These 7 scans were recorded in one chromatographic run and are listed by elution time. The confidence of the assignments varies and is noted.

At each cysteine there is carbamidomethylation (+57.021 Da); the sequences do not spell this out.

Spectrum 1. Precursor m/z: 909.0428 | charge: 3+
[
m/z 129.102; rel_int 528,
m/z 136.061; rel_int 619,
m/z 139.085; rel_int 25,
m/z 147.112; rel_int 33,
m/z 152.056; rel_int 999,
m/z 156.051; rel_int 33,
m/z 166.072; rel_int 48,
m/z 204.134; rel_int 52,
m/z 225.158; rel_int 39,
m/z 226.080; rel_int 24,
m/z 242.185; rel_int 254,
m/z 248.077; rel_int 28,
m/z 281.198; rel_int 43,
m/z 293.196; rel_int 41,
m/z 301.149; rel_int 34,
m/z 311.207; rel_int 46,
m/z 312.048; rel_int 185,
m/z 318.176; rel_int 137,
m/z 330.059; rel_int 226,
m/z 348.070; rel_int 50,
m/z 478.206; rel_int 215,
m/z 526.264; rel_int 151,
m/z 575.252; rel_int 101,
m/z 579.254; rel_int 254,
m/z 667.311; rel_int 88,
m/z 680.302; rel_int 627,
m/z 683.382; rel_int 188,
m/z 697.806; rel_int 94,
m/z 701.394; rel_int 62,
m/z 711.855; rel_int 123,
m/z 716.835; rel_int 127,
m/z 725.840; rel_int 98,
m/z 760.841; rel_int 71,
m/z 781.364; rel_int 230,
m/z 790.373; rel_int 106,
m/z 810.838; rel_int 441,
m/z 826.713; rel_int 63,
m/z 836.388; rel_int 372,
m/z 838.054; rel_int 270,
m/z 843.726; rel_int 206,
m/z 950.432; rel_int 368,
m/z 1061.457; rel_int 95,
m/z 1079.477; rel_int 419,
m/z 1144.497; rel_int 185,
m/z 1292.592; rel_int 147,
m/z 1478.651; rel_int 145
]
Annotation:
m/z 147.112: y1 +K
m/z 204.134: y2 +G
m/z 318.176: y3 +N
m/z 478.206: y4 +C
m/z 579.254: y5 +T
m/z 680.302: y6 +T
m/z 836.388: y8 +GV
m/z 950.432: y9 +N
m/z 1079.477: y10 +E
m/z 1292.592: y13 +GGV
m/z 1478.651: y15 +GE
m/z 242.185: b2 +KL
m/z 781.364: b6
m/z 129.102: y1-H2O
m/z 301.149: y3-NH3
m/z 1061.457: y10-H2O
m/z 225.158: b2-NH3
m/z 311.207: b3-H3PO4
m/z 683.382: b6-H3PO4
m/z 575.252: b10-H3PO4^2+
Call: KLS(ph)SERPS(ph)SDGEGGVENGVTTCNGK
How sure: 35%
Other candidates: KLS(ph)SERPSS(ph)DGEGGVENGVTTCNGK 25%; KLSS(ph)ERPS(ph)SDGEGGVENGVTTCNGK 20%; KLSS(ph)ERPSS(ph)DGEGGVENGVTTCNGK 10%
Organism: Mus musculus

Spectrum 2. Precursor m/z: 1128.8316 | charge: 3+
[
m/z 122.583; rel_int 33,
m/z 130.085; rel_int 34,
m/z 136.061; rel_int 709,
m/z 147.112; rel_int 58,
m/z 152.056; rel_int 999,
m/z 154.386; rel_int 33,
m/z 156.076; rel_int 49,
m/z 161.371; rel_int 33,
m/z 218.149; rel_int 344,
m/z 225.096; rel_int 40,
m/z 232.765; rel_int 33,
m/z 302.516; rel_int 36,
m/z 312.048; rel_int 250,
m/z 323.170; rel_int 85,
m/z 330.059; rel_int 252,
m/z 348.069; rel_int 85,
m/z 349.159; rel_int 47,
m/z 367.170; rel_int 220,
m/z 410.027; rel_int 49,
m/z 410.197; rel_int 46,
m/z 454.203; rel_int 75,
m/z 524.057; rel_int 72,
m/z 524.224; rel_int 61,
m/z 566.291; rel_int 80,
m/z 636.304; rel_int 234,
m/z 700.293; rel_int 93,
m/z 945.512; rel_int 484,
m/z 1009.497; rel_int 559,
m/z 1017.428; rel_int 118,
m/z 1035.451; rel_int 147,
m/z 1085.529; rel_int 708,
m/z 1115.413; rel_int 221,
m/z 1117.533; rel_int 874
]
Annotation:
m/z 147.112: y1 +K
m/z 218.149: y2 +A
m/z 700.293: y6
m/z 1009.497: y9 +PVL
m/z 1117.533: y21^2+
m/z 367.170: b3 +TQH
m/z 454.203: b4 +S
m/z 130.085: y1-NH3
m/z 1085.529: y21-CH4SO^2+
m/z 349.159: b3-H2O
m/z 636.304: b6-H2O
m/z 323.170: internal PPQ
m/z 566.291: internal PPQSGV
Call: TQHSSLDQSS(ph)PPQSGVSASYNHPVLGM(ox)YDAK
How sure: 35%
Other candidates: TQHSSLDQS(ph)SPPQSGVSASYNHPVLGM(ox)YDAK 10%; TQHSS(ph)LDQSSPPQSGVSASYNHPVLGM(ox)YDAK 10%; none of these 45%

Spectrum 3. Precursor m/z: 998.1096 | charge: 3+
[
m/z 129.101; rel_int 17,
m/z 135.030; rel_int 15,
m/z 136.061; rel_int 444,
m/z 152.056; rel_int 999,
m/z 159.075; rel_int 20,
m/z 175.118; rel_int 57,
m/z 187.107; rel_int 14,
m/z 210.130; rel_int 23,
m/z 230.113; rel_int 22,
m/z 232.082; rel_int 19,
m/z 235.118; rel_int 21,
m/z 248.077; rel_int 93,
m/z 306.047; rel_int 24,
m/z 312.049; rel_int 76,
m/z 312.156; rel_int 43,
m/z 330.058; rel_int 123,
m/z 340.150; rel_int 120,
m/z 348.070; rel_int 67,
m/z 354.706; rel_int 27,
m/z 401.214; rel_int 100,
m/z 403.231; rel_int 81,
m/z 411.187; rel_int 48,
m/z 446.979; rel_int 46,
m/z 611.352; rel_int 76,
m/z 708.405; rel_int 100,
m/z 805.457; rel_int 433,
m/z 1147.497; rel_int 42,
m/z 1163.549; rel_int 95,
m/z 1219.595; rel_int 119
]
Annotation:
m/z 175.118: y1 +R
m/z 401.214: y3 +PE
m/z 611.352: y5 +PL
m/z 708.405: y6 +P
m/z 354.706: y6^2+
m/z 805.457: y7 +P
m/z 403.231: y7^2+
m/z 340.150: b3 +(pyro)-QEV
m/z 411.187: b4 +A
m/z 1147.497: b12
m/z 1219.595: y11-H3PO4
m/z 1163.549: y22-H3PO4^2+
m/z 312.156: a3
m/z 230.113: internal AGT
Call: (pyro)-QEVAGTPHSGAEKDADVSEES(ph)PPPLPER
How sure: 80%
Other candidates: (pyro)-QEVAGTPHSGAEKDADVS(ph)EESPPPLPER 5%
Organism: Mus musculus

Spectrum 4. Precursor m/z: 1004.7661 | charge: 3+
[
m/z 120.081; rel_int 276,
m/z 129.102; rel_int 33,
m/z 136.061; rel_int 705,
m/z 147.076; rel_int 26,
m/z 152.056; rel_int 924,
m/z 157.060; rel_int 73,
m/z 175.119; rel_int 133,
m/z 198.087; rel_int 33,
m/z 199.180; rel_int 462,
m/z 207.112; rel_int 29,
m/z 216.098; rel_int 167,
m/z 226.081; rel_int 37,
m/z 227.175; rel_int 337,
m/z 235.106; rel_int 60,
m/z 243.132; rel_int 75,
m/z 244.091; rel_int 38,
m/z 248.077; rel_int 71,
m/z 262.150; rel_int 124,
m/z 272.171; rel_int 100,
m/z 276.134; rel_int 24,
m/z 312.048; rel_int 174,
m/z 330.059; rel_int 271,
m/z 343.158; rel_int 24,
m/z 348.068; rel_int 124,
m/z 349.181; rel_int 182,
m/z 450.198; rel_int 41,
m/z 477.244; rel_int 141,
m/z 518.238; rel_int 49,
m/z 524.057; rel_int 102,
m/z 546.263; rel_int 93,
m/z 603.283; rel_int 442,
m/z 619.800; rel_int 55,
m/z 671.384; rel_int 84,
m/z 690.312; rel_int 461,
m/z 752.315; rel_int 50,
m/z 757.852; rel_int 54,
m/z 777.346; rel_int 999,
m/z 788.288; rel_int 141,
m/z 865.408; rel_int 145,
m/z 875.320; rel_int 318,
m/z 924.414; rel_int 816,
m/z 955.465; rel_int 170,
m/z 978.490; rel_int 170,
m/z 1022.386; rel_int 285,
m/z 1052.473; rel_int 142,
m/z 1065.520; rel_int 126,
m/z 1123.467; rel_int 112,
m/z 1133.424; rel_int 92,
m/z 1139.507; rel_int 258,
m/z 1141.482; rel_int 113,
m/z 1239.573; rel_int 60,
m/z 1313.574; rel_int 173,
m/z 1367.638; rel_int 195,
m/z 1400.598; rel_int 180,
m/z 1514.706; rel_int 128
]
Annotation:
m/z 175.119: y1 +R
m/z 262.150: y2 +S
m/z 349.181: y3 +S
m/z 477.244: y4 +Q
m/z 788.288: y7 +SGS(ph)
m/z 875.320: y8 +S
m/z 1022.386: y9 +F
m/z 227.175: b2 +LL
m/z 865.408: b8
m/z 978.490: b9 +L
m/z 1065.520: b10 +S
m/z 1239.573: b12 +SS
m/z 1367.638: b13 +Q
m/z 1514.706: b14 +F
m/z 757.852: b14^2+
m/z 546.263: y5-H3PO4
m/z 603.283: y6-H3PO4
m/z 690.312: y7-H3PO4
m/z 777.346: y8-H3PO4
m/z 924.414: y9-H3PO4
m/z 1052.473: y10-H3PO4
m/z 1133.424: y10-NH3
m/z 1139.507: y11-H3PO4
m/z 1313.574: y13-H3PO4
m/z 1400.598: y14-H3PO4
m/z 199.180: a2
m/z 198.087: internal SQ-H2O
m/z 207.112: internal FS-CO
m/z 216.098: internal SQ
m/z 235.106: internal FS
m/z 243.132: internal LE
m/z 276.134: internal QF
m/z 450.198: internal SSQF
m/z 120.081: immonium F
Call: LLEGEDAHLSSSQFSSSSQFSSGS(ph)QSSR
How sure: 98%
Organism: Mus musculus

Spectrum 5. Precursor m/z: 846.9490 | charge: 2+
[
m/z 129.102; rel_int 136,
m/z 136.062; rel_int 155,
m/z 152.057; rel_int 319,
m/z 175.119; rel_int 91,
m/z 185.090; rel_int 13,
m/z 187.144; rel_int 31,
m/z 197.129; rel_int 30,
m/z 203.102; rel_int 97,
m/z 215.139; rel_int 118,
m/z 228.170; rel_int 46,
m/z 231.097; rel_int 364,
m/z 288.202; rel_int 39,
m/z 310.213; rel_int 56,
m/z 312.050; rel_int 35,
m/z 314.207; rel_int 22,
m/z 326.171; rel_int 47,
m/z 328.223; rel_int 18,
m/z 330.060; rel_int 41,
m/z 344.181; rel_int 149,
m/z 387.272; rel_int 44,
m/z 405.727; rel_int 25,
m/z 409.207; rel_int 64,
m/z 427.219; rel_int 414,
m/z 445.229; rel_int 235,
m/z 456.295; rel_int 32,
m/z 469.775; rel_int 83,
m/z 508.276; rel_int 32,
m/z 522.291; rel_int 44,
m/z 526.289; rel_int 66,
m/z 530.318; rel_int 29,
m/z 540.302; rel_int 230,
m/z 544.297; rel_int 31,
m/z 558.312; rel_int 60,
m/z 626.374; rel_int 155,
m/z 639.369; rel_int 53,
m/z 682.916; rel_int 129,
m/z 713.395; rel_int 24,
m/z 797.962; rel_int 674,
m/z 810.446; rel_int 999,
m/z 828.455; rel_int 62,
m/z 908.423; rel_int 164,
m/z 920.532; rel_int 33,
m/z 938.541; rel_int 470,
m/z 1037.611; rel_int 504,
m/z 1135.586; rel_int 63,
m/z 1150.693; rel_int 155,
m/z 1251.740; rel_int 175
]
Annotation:
m/z 175.119: y1 +R
m/z 288.202: y2 +L
m/z 387.272: y3 +V
m/z 908.423: y7
m/z 1135.586: y9 +VK
m/z 231.097: b2 +TE
m/z 344.181: b3 +I
m/z 445.229: b4 +T
m/z 558.312: b5 +I
m/z 456.295: y4-H3PO4
m/z 713.395: y6-H3PO4
m/z 810.446: y7-H3PO4
m/z 405.727: y7-H3PO4^2+
m/z 938.541: y8-H3PO4
m/z 469.775: y8-H3PO4^2+
m/z 1037.611: y9-H3PO4
m/z 1150.693: y10-H3PO4
m/z 1251.740: y11-H3PO4
m/z 626.374: y11-H3PO4^2+
m/z 682.916: y12-H3PO4^2+
m/z 326.171: b3-H2O
m/z 427.219: b4-H2O
m/z 540.302: b5-H2O
m/z 639.369: b6-H2O
m/z 203.102: a2
m/z 530.318: a5
m/z 797.962: precursor-H3PO4^2+
m/z 187.144: internal IT-CO
m/z 197.129: internal IT-H2O
m/z 215.139: internal IT
m/z 228.170: internal VK
m/z 310.213: internal ITI-H2O
m/z 314.207: internal TIV
m/z 328.223: internal ITI
Call: TEITIVKPQES(ph)VLR
How sure: 99%
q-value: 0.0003
Organism: Mus musculus

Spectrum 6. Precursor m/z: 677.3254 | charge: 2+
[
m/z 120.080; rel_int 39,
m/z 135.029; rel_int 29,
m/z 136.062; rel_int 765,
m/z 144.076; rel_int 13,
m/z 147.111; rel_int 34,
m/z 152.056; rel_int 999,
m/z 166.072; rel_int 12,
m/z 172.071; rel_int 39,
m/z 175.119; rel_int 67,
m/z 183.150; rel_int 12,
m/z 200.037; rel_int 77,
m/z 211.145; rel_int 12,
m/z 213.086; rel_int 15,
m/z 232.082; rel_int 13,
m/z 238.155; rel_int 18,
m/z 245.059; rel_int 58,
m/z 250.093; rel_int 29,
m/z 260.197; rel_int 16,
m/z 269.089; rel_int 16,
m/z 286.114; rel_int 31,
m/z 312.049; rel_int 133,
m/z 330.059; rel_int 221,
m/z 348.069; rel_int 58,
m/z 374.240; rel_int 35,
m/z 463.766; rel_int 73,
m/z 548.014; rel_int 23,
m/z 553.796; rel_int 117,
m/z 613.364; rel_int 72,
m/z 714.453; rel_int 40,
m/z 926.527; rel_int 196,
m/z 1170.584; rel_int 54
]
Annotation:
m/z 147.111: y1 +K
m/z 260.197: y2 +L
m/z 374.240: y3 +N
m/z 714.453: y6 +LNL
m/z 926.527: y8 +PD
m/z 463.766: y8^2+
Call: IS(ph)M(ox)PDLNLNLK
How sure: 90%
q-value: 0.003
Organism: Mus musculus

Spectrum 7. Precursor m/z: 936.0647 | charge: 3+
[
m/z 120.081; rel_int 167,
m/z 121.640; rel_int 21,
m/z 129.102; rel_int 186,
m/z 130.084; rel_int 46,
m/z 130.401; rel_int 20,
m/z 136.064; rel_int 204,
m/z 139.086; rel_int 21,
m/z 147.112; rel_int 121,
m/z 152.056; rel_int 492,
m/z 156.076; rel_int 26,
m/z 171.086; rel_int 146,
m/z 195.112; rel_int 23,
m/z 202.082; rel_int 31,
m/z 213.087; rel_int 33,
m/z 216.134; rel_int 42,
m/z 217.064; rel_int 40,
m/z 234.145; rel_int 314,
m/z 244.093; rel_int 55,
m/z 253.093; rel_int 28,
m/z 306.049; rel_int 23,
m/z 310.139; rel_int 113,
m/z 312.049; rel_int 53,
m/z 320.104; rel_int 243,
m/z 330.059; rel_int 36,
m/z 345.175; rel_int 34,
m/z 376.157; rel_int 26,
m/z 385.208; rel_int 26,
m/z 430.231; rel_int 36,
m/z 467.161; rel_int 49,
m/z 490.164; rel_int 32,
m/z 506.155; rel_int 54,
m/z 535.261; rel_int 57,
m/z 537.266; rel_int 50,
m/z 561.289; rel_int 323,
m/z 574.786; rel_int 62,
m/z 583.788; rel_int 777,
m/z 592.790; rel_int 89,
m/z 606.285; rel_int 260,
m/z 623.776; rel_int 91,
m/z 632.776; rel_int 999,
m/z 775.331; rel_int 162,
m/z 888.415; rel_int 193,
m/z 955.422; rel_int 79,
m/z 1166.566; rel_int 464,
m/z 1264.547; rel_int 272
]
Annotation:
m/z 147.112: y1 +K
m/z 234.145: y2 +S
m/z 561.289: y5 +PTE
m/z 955.422: y8 +LNS(ph)
m/z 1264.547: y11 +PPD
m/z 632.776: y11^2+
m/z 385.208: b4
m/z 775.331: b7 +QM(ox)D
m/z 888.415: b8 +L
m/z 129.102: y1-H2O
m/z 130.084: y1-NH3
m/z 216.134: y2-H2O
m/z 345.175: y3-H2O
m/z 535.261: y10-H3PO4^2+
m/z 1166.566: y11-H3PO4
m/z 583.788: y11-H3PO4^2+
m/z 623.776: y11-H2O^2+
m/z 195.112: internal PP
m/z 213.087: internal PD
m/z 244.093: internal DQ
m/z 310.139: internal PPD
m/z 376.157: internal M(ox)DL
m/z 467.161: internal FGDM(ox)
m/z 506.155: internal DQM(ox)D
m/z 537.266: internal PPDLN
m/z 120.081: immonium F
Call: LGVDQM(ox)DLFGDM(ox)STPPDLNS(ph)PTESK
How sure: 90%
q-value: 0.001
Organism: Mus musculus

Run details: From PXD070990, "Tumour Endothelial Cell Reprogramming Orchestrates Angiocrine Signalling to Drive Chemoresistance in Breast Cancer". The sample was obtained from Mus musculus. The study asks how doxorubicin-induced reprogramming of tumour endothelial cells alters angiocrine signalling and promotes chemoresistance in the MMTV-PyMT mouse breast cancer model. For phosphoproteomics, MMTV-PyMT tumour-derived cancer cells were primed with conditioned media from tumour endothelial cells treated with vehicle or doxorubicin, then treated with vehicle (PBS) or doxorubicin for 45 minutes or 2 days. Recorded for this sample: strain: MMTV-PyMT tumour-derived cancer cells; material: cultured tumour epithelial cells; time: 2 days; extract: phosphopeptides (TiO2 enrichment). Protease: trypsin. Source instrument: Q Exactive.